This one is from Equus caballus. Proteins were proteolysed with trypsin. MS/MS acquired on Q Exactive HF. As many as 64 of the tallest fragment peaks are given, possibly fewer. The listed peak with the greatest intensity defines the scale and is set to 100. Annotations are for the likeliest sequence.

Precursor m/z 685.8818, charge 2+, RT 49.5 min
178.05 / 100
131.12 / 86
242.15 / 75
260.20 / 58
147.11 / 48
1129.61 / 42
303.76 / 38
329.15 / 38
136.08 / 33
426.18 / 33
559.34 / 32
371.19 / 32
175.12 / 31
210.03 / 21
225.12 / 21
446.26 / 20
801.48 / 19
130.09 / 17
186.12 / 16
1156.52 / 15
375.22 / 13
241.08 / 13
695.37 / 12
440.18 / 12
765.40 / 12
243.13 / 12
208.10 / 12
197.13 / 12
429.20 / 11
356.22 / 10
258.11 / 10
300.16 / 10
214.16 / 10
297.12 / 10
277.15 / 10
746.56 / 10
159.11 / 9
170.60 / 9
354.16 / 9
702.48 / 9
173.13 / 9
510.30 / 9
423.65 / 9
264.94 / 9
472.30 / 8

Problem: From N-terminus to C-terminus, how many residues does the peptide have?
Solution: Number of residues: 12.

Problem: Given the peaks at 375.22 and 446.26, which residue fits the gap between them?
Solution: The gap comes to 71.04. The residue that fits is alanine (A), residue mass 71.04.

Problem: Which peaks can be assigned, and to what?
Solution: y1 147.11, y2 260.20, y3 375.22, y4 446.26, y5 559.34, y7 801.48, y10 1129.61, b2 242.15, b3 371.19, y1-NH3 130.09, b2-NH3 225.12, b3-NH3 354.16, a2 214.16, internal LAD 300.16, internal QEA 329.15, internal LEL 356.22, internal ELAD 429.20

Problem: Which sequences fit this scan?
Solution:
1. LQEAQLELADIK: 0.99

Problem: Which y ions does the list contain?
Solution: y1, y2, y3, y4, y5, y7 and y10.

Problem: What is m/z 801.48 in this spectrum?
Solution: The peak at m/z 801.48 belongs to y7, i.e. the last 7 residues (LELADIK), charge 1+.

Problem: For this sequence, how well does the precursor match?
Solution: The expected m/z is 685.8799, making the error +2.7 ppm.